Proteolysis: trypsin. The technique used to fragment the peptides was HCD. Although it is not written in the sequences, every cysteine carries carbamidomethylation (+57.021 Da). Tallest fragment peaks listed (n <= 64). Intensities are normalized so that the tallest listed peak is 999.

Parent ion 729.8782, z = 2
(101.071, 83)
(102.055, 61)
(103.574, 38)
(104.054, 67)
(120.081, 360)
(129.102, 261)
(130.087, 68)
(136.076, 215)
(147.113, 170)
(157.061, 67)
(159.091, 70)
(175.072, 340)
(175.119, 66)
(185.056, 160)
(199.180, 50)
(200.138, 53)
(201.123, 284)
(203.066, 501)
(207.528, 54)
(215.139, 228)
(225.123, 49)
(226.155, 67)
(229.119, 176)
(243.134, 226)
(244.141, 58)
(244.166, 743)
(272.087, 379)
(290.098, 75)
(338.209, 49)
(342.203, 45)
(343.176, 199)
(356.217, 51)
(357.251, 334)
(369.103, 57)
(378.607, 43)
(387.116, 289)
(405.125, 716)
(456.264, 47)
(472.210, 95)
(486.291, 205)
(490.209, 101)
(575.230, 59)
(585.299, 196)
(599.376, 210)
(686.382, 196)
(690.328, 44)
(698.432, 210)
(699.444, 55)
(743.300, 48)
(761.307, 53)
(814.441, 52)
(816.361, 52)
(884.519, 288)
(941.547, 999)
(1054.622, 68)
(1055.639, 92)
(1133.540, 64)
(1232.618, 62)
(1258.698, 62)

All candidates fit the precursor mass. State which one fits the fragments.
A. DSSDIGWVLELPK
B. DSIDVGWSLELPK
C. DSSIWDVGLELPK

A = DSSDIGWVLELPK. For the b and y ions, the match counts are 13 for A, 6 for B and 7 for C.

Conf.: very strong, 99%
Annotated peaks: {"941.547": "y8+", "244.166": "y2+", "405.125": "b4+", "203.066": "b2+", "272.087": "b3-H2O+", "175.072": "a2+", "357.251": "y3+", "387.116": "b4-H2O+", "884.519": "y7+", "201.123": "int. DI-CO", "129.102": "y1-H2O+", "215.139": "int. LE-CO", "243.134": "int. LE", "599.376": "y5+", "486.291": "y4+", "343.176": "int. GWV", "229.119": "int. DI", "147.113": "y1+", "185.056": "b2-H2O+", "290.098": "b3+", "159.091": "Imm-W", "130.087": "y1-NH3+", "1054.622": "y9+", "226.155": "y2-H2O+", "102.055": "Imm-E", "575.230": "b6+", "761.307": "b7+", "356.217": "int. LEL", "338.209": "int. LEL-H2O", "225.123": "int. LE-H2O", "743.300": "b7-H2O+", "456.264": "int. IGWV", "342.203": "int. VLE"}